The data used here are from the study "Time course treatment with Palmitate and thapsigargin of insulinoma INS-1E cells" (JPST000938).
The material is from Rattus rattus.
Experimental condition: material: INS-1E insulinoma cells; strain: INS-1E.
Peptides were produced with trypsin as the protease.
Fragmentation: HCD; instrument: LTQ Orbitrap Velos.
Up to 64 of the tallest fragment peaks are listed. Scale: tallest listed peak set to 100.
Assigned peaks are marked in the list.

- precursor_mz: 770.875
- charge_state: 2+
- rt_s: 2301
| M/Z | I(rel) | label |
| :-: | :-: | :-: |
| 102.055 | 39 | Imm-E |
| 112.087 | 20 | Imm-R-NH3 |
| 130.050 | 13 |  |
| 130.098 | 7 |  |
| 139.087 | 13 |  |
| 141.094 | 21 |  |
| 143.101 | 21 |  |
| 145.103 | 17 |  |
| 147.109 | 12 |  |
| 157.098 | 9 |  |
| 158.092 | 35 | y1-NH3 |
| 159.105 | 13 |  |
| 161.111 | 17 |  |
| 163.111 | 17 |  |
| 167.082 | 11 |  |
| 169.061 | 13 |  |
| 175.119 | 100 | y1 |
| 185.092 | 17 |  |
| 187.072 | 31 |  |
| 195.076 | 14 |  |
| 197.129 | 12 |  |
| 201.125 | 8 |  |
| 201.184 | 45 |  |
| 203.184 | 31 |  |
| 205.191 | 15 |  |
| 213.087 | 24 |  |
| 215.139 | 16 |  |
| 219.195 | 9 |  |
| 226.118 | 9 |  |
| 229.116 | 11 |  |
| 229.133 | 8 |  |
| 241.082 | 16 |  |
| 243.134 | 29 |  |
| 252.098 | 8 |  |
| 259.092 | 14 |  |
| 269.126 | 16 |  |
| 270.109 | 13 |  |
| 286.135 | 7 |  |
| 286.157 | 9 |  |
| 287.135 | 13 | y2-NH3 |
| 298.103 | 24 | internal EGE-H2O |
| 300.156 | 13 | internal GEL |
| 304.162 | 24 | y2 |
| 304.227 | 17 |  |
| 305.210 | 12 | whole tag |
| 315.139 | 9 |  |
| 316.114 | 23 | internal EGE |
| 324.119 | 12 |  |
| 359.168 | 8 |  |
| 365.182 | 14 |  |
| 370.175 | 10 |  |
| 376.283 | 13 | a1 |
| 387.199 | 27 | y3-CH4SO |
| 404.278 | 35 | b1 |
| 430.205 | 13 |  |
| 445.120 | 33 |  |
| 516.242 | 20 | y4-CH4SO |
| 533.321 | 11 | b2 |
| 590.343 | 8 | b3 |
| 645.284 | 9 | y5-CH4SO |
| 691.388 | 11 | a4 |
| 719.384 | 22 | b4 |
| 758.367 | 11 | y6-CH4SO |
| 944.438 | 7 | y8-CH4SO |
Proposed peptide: [+304.2054]-VEGELEEM[+15.9949]ER
How sure: high
Mods: an iTRAQ 8-plex tag on the N-terminus and oxidation on M8
Elemental formula: C56[13C]7H105N16[15N]O25S
Theoretical neutral mass: 1539.7393 Da
Explained intensity: 42%
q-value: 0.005